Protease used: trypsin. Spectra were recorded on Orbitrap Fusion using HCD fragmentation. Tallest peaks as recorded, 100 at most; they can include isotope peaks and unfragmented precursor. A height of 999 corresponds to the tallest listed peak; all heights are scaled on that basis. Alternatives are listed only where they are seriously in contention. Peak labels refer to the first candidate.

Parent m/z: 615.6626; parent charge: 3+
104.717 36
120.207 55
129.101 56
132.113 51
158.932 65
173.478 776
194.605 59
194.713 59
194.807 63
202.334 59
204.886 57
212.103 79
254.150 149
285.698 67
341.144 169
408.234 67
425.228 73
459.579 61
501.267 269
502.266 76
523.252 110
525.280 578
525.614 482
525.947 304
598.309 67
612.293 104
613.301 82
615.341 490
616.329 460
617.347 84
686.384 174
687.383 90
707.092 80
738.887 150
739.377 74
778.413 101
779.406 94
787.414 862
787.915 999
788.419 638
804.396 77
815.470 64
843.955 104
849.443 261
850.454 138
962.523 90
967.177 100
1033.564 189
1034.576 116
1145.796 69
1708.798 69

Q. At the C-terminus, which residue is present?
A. Lysine, symbol K.

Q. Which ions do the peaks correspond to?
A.
y4+ 501.267
y6+ +GK 686.384
y7+ +Y 849.443
y7++ 425.228
y8+ +I 962.523
y9+ +A 1033.564
y11++ +TV 617.347
y13++ +NE 738.887
y14++ +P 787.414
y14+++ 525.280
y15++ +L 843.955
b6+ 612.293
y1-H2O+ 129.101
y14-H2O++ 778.413
b3-H2O+ 254.150
internal PNE 341.144
y14+++ 13C 525.614
y14+++ 13C2 525.947
b6+ 13C 613.301
y6+ 13C 687.383
y14++ 13C 787.915
y14++ 13C2 788.419
y9+ 13C 1034.576

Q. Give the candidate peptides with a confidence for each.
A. ASLPNETVAIYGKPQEK (0.99)